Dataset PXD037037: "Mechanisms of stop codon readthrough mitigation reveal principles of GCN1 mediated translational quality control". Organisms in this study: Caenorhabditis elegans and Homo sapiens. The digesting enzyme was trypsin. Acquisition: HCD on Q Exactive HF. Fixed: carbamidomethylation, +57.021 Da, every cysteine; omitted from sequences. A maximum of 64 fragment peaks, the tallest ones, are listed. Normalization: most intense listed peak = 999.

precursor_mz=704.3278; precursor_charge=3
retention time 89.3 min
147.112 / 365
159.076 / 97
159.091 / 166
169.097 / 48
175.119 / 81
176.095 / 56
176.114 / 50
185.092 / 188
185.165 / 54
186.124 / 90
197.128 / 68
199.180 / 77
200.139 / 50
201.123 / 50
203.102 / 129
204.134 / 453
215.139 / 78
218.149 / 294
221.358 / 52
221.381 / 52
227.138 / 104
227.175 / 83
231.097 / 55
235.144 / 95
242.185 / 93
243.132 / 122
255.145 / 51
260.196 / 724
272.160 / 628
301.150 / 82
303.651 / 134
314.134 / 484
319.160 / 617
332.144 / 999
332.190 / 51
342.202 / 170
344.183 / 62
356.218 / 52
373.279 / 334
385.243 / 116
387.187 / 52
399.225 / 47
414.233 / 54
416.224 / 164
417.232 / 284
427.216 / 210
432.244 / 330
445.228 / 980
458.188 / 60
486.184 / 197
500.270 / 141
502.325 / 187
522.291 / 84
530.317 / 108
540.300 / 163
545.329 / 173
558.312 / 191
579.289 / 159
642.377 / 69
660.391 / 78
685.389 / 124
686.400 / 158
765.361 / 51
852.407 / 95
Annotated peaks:
- immonium W, 159.091
- y1, 175.119
- a2, 235.144
- y2-NH3, 255.145
- y4, 416.224
- y5, 579.289
- y6, 765.361
- y7, 852.407
Sequences that fit:
1. VYSDLHAFYYSWYGSPR: 90%
Chemical formula: C102H131N23O27
Monoisotopic mass: 2109.9585 Da
Error: +1.5 ppm
Bonds covered: 5 of 16
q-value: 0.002
From protein: Glycoprotein endo-alpha-1,2-mannosidase-like protein (MANEAL, Q5VSG8)
Neutral mass: 2109.962 Da
Residues the ladder does not order: V1-Y10, G14-P16